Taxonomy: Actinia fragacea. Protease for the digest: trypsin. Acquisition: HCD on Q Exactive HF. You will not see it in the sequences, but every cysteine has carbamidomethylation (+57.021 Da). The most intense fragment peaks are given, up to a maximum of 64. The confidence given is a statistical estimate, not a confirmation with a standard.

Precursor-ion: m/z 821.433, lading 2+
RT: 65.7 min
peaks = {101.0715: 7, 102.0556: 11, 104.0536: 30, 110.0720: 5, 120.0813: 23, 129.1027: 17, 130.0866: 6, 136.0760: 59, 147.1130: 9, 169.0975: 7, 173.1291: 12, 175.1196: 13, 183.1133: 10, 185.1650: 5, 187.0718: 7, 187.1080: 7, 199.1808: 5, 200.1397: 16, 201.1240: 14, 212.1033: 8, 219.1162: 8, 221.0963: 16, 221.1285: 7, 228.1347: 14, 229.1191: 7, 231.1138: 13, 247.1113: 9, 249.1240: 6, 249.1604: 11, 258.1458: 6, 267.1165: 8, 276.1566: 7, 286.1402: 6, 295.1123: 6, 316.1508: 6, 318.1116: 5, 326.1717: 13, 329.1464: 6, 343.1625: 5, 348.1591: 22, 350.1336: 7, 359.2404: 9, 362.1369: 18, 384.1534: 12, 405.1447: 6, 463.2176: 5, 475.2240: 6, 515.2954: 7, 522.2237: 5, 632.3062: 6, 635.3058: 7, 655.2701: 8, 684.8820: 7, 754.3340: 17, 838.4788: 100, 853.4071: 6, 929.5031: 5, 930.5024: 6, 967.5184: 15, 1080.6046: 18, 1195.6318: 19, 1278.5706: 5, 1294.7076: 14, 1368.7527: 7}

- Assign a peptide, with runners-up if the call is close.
  SIM(+15.99)VDLEPGPLDAIR
P(correct): 99%

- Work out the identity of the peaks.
  102.0556	immonium E
104.0536	immonium M
173.1291	a2
175.1196	y1
183.1133	b2-H2O
201.1240	b2
326.1717	internal PLD
348.1591	b3
359.2404	y3
362.1369	internal M(+15.99)VD
475.2240	internal IM(+15.99)VD
838.4788	y8
967.5184	y9
1080.6046	y10
1195.6318	y11
1294.7076	y12

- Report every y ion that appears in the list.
  y1, y3, y8, y9, y10, y11 and y12.

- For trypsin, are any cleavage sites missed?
  No missed cleavages.

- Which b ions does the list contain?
  b2 and b3.

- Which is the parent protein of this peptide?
  Tubulin beta chain (LOC116296683, A0A6P8HZ83, Actinia tenebrosa), residues 64 to 78.